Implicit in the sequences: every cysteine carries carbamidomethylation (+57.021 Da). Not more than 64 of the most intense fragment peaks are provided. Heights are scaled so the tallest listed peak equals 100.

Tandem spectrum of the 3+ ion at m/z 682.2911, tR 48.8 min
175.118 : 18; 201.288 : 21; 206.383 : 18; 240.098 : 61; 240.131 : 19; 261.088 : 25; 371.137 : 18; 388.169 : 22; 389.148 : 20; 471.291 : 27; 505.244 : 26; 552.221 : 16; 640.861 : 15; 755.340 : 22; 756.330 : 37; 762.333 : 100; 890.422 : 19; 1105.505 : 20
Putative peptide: EQMEQYMSQKPCPTCK
Reliability: 0.90
PTMs: only the fixed ones | Chemical formula: C83H133N23O29S4 | Error: -0.4 ppm | Matched intensity: 62% | Protein match: UvrABC system protein A (uvrA, A0ABM5M1K5) | Location: 395-410 | Species: Bacillus atrophaeus | Precursor neutral mass: 2043.851 Da
Labelled peaks:
* 240.10 = b2-18
* 261.09 = ME internal
* 371.14 = b3-18
* 389.15 = b3
* 505.24 = y4
* 755.34 = y12-18^2
* 762.33 = y6
* 890.42 = y7
* 1105.51 = y9

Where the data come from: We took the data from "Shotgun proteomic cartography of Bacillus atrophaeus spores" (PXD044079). Sample: Bacillus atrophaeus ATCC 9372. Recorded for this sample: strain: ATCC 9372; material: spores; extract: SDS-PAGE single band, trypsin digest. Proteins were digested with trypsin. The instrument used was Q Exactive HF.